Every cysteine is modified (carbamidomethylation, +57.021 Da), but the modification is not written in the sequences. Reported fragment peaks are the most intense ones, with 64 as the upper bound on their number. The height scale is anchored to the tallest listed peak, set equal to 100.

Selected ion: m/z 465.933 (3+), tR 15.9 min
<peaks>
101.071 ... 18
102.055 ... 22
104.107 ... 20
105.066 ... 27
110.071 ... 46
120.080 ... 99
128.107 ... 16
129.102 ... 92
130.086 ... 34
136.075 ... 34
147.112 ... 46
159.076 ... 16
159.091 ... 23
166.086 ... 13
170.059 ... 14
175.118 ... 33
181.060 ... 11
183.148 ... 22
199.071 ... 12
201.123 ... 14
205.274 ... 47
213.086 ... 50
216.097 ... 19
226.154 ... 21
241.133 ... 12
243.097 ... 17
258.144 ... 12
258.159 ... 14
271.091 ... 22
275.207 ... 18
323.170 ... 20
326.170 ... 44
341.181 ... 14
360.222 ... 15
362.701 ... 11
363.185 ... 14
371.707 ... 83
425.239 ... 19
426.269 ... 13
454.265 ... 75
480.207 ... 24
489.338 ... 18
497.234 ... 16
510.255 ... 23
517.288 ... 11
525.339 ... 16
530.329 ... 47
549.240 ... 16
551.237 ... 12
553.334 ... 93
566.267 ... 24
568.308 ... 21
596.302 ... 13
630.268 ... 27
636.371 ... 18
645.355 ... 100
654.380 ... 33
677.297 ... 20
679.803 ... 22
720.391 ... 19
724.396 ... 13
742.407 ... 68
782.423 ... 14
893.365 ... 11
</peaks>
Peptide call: KPDIVTPN[Deamidated]GLNVK
Probability: 0.99
Calculated mass: 1394.7769 Da
Explained intensity: 50%
Protein match: Glycogen [starch] synthase, muscle (Gys1, Q9Z1E4)
Residues: 273-285
Taxon: Mus musculus
Order not fixed by the main ion series: K1-P2, G9-L10, N11-V12
Peaks accounted for: 105.066 = b2-NH3++, 129.102 = y1-H2O+, 130.086 = y1-NH3+, 147.112 = y1+, 226.154 = b2+, 323.170 = b3-H2O+, 326.170 = internal-PDI, 341.181 = b3+, 360.222 = y3+, 371.707 = y7++, 425.239 = internal-PDIV, 426.269 = a4+, 454.265 = b4+, 497.234 = internal-PN[Deamidated]GLN, 525.339 = a5+, 530.329 = y5+, 553.334 = b5+, 596.302 = internal-PN[Deamidated]GLNV, 636.371 = b6-H2O+, 645.355 = y6+, 654.380 = b6+, 742.407 = y7+

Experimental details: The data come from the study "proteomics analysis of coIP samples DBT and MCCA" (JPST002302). Sampled organism(s): Mus musculus. Recorded for this sample: genotype: wild type; treatment: anti-MCCA antibody pull-down. Proteins were digested with trypsin. Acquisition details: instrument Q Exactive, fragmentation HCD.